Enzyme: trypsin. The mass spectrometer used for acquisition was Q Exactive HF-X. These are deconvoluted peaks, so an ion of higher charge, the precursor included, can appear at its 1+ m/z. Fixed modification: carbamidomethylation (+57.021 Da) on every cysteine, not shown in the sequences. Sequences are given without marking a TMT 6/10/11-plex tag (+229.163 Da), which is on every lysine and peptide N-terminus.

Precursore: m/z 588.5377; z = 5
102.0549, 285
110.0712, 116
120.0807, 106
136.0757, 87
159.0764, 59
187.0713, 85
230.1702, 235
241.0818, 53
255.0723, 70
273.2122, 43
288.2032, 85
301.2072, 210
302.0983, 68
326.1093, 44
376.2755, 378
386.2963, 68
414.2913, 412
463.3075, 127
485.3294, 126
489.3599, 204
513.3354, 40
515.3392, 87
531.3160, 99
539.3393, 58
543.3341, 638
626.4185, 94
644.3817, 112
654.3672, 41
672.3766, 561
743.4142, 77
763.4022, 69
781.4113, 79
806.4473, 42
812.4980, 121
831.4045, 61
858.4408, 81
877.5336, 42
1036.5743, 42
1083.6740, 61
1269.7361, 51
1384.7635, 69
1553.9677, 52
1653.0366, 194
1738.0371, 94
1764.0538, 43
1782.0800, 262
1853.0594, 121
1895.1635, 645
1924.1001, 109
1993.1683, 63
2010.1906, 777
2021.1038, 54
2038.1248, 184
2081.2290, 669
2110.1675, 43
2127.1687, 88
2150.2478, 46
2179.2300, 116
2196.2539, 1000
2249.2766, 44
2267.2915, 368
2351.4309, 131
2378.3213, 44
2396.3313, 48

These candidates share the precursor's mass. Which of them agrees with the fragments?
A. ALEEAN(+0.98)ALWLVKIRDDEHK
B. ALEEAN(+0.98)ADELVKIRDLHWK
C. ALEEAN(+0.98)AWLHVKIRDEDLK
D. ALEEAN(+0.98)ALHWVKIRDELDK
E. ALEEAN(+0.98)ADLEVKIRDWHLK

Selected: E, ALEEAN(+0.98)ADLEVKIRDWHLK.

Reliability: confident, 98%
Assignments:
  376.28 y1
  489.36 y2
  626.42 y3
  812.50 y4
  1553.97 y8
  1653.04 y9
  1782.08 y10
  1895.16 y11
  2010.19 y12
  2081.23 y13
  2196.25 y14
  2267.29 y15
  2396.33 y16
  301.21 b1
  414.29 b2
  543.33 b3
  672.38 b4
  743.41 b5
  858.44 b6
  2127.17 b15
  1764.05 y10-H2O
  1993.17 y12-NH3
  2179.23 y14-NH3
  2249.28 y15-H2O
  2378.32 y16-H2O
  654.37 b4-H2O
  273.21 a1
  386.30 a2
  515.34 a3
  644.38 a4
  159.08 internal AN(+0.98)-CO
  187.07 internal AN(+0.98)
  302.10 internal N(+0.98)AD
  102.05 immonium E
  110.07 immonium H
  230.17 tag ion